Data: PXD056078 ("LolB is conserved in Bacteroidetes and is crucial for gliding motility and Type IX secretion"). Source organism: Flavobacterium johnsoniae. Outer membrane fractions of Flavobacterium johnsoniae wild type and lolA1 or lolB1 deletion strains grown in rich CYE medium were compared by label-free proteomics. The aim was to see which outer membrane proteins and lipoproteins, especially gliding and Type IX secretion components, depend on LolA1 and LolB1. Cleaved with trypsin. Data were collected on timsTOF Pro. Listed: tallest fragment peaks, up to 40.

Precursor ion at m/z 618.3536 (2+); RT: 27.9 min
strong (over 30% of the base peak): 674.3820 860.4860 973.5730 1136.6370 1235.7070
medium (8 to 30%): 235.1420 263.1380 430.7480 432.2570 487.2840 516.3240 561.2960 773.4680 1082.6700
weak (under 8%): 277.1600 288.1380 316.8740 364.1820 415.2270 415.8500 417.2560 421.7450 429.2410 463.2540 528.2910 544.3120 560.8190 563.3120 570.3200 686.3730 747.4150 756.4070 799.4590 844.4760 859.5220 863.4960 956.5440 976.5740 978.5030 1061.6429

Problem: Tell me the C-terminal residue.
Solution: The residue is arginine (R).

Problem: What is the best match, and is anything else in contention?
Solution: VYLSVIEKER
Estimated probability: 0.99

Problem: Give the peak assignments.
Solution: 432.26 (y3) | 561.30 (y4) | 674.38 (y5) | 860.49 (y7) | 430.75 (y7²⁺) | 973.57 (y8) | 487.28 (y8²⁺) | 1136.64 (y9) | 263.14 (b2) | 463.25 (b4) | 415.23 (y3-NH3) | 421.75 (y7-H2O²⁺) | 956.54 (y8-NH3) | 544.31 (b5-H2O) | 235.14 (a2) | 1235.71 (prec)